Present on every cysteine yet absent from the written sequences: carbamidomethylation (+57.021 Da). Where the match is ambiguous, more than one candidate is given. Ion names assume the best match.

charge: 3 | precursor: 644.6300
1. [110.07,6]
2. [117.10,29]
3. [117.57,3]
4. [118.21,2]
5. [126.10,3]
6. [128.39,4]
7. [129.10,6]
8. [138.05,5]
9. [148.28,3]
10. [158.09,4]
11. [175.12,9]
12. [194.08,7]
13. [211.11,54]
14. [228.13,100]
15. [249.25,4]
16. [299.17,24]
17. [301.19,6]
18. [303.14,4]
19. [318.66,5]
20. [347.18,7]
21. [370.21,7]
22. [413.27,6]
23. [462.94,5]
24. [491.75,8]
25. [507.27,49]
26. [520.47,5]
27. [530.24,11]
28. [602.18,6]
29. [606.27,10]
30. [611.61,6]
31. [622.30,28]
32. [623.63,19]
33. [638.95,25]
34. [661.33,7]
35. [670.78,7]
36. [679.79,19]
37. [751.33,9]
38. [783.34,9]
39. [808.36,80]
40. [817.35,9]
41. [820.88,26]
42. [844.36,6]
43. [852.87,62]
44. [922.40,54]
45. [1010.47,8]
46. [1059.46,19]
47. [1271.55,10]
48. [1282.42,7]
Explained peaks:
110.07	imm H
158.09	y1-17
175.12	y1
211.11	b2-17
228.13	b2
299.17	b3
347.18	int(AM[Oxidation]K)
507.27	y4
530.24	y9(2+)
622.30	y5
638.95	precursor-17(3+)
661.33	b6
670.78	y12-18(2+)
679.79	y12(2+)
751.33	y6
808.36	y7
817.35	y14(2+)
820.88	y15-64(2+)
844.36	y15-17(2+)
852.87	y15(2+)
922.40	y8
1010.47	b9
1059.46	y9
1271.55	y11
Candidate sequences: {"VQAM[Oxidation]KSPDHNGEDNFAR": "99%"}
Modified residues: oxidation on M4
Molecular formula: C79H122N26O29S
Intensity explained: 79%
Bond coverage: 11 of 16
Source protein: Tyrosine-protein phosphatase non-receptor type 12 (PTPN12, Q05209)
Taxon: Homo sapiens
Measured neutral mass: 1930.868 Da

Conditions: The biological source of the sample is Homo sapiens. The digesting enzyme was trypsin. Fragmentation was done with HCD.